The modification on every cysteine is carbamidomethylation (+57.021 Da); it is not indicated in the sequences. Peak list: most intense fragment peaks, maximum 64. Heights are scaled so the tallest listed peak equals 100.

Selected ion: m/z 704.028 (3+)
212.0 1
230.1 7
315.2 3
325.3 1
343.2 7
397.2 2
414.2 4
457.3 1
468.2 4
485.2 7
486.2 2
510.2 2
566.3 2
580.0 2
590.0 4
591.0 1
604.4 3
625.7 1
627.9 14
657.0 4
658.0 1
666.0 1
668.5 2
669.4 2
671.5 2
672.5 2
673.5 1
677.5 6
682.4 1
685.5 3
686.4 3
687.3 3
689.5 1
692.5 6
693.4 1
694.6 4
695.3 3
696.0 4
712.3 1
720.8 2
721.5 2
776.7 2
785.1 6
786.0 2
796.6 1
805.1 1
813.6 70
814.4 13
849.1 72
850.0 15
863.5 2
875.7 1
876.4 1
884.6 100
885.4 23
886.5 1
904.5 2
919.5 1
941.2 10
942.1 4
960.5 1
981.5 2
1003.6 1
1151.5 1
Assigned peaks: 885.4 is y7, 657.0 is y12++, 785.1 is y14++, 813.6 is y15++, 849.1 is y16++, 884.6 is y17++, 941.2 is y18++, 627.9 is y18+++, 230.1 is b2, 343.2 is b3, 414.2 is b4, 485.2 is b5, 397.2 is b4-NH3, 468.2 is b5-NH3, 604.4 is b13-H2O++, 315.2 is a3, 486.2 is b5 M+1, 886.5 is y7 M+1
Best match: DNIAAGQQGLSVAFDLPTHR
Probability correct: 0.99
Other candidates: -
Chemical formula: C91H144N28O30; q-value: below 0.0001

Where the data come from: This sample is of Magallana gigas origin. Recorded for this sample: material: gill mitochondria; extract: phosphoprotein-enriched mitochondrial proteins. Digestion was done with trypsin. Expect fragment mass errors of up to 0.5 m/z.